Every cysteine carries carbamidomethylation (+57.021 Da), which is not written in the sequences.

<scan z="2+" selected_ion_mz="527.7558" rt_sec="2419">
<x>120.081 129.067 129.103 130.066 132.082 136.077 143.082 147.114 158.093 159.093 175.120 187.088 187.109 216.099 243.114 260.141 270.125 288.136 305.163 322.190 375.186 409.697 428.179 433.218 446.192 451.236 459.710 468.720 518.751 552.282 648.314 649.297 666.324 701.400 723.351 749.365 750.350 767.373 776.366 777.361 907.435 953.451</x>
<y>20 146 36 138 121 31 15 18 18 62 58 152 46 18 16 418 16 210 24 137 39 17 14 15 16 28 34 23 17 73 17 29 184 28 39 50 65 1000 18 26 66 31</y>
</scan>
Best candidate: TWTNTEFR [high]
Modifications: none; Chemical formula: C47H67N13O15; Matched intensity: 73%; Bond coverage: 7 of 7; Protein match: Epoxide hydrolase 1 (EPHX1, P07099); Location: 331-338; Taxon: Homo sapiens
Interpreted peaks: 175.12 y1, 322.19 y2, 451.24 y3, 552.28 y4, 666.32 y5, 767.37 y6, 953.45 y7, 288.14 b2, 158.09 y1-NH3, 305.16 y2-NH3, 433.22 y3-H2O, 648.31 y5-H2O, 649.30 y5-NH3, 749.37 y6-H2O, 750.35 y6-NH3, 375.19 y6-H2O²⁺, 468.72 y7-NH3²⁺, 270.13 b2-H2O, 260.14 a2, 518.75 parent-H2O²⁺, 216.10 int TN, 446.19 int TNTE, 120.08 imm(F), 159.09 imm(W)

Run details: Biological source: Homo sapiens. Fragmentation was carried out by HCD.